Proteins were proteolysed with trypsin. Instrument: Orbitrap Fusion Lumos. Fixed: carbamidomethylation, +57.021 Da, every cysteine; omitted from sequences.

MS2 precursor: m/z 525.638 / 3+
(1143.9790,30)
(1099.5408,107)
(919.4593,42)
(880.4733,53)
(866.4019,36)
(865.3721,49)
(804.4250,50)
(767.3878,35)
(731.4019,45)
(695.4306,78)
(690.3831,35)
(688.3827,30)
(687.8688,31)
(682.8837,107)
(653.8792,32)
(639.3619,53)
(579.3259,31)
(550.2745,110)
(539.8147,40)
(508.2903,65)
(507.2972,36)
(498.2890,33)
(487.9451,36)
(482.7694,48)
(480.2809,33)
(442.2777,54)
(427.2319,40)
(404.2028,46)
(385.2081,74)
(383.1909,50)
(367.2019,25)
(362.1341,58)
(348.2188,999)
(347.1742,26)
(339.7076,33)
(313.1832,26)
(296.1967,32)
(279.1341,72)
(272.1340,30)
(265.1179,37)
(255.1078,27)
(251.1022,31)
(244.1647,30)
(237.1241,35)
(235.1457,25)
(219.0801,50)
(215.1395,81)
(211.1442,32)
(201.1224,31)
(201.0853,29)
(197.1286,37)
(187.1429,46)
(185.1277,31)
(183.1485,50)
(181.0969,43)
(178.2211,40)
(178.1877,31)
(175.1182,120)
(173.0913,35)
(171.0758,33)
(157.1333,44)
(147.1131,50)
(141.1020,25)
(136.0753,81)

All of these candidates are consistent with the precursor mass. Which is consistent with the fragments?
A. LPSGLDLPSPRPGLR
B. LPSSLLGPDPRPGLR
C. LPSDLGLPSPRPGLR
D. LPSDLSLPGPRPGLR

The answer is B. The counts of b and y ions that match are 9 for A, 12 for B, 9 for C and 9 for D.

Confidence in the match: 0.99
Peak assignments:
m/z 175.1182: y1
m/z 183.1485: a2
m/z 201.1224: int. SL
m/z 211.1442: b2
m/z 339.7076: y6-NH3++
m/z 348.2188: y6++
m/z 367.2019: b4-H2O
m/z 383.1909: int. LGPD
m/z 385.2081: b4
m/z 442.2777: y4
m/z 480.2809: b5-H2O
m/z 482.7694: y9++
m/z 487.9451: y14+++
m/z 498.2890: b5
m/z 639.3619: y12++
m/z 682.8837: y13++
m/z 695.4306: y6
m/z 731.4019: y14++
m/z 880.4733: b9